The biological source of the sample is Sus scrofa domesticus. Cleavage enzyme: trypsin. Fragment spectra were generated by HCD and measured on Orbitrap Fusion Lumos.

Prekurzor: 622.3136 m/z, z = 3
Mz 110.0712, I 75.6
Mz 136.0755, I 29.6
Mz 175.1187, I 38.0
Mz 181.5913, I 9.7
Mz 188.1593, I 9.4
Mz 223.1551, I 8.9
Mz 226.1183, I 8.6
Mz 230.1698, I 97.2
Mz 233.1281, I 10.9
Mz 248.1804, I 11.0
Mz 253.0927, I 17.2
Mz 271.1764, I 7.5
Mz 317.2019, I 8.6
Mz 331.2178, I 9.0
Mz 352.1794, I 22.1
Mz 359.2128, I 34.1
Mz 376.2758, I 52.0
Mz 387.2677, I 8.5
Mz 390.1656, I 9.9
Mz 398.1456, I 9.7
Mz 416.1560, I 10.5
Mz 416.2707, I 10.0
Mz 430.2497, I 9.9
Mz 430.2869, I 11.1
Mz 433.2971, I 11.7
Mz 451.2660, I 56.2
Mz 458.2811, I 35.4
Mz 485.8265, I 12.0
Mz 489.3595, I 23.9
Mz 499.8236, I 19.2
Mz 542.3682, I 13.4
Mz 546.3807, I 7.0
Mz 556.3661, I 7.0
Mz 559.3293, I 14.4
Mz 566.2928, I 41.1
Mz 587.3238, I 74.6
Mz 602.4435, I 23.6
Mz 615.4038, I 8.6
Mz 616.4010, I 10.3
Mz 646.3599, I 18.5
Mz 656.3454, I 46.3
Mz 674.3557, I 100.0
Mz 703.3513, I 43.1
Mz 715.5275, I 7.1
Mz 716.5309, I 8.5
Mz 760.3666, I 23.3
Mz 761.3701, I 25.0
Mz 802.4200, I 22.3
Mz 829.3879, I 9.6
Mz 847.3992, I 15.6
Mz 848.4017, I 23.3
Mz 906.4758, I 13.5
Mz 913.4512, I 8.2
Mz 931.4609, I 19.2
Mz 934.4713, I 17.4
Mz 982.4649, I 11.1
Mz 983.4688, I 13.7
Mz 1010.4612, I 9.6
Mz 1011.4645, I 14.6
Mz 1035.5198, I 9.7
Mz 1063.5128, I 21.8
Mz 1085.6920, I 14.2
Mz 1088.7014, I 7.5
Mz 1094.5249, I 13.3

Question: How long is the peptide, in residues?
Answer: 13 residues long.

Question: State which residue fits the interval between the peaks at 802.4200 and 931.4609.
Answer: The step is 129.0409; glutamate (E) has residue mass 129.0426 and matches it.

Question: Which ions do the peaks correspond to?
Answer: 175.1187 is y1+; 451.2660 is y3+; 566.2928 is y4+; 703.3513 is y5+; 352.1794 is y5++; 802.4200 is y6+; 931.4609 is y7+; 1094.5249 is y8+; 359.2128 is b1+; 458.2811 is b2+; 587.3238 is b3+; 674.3557 is b4+; 934.4713 is b6+; 1063.5128 is b7+; 271.1764 is y2-NH3+; 913.4512 is y7-H2O+; 656.3454 is b4-H2O+; 331.2178 is a1+; 430.2869 is a2+; 559.3293 is a3+; 646.3599 is a4+; 906.4758 is a6+; 1035.5198 is a7+; 253.0927 is HD internal; 390.1656 is PYE internal; 416.1560 is HDY internal; 110.0712 is H immonium; 136.0755 is Y immonium; 230.1698 is intact tag

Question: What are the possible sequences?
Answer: [TMT6plex]-EVESPYEVHDYIR
Probability: 99%
Likely also present: [TMT6plex]-AETNDSYHIILK[TMT6plex]/3 at m/z 621.35, with 376.2758 is y1+; 430.2497 is b2+; 489.3595 is y2+; 602.4435 is y3+; 715.5275 is y4+; 760.3666 is b5+; 847.3992 is b6+; 1010.4612 is b7+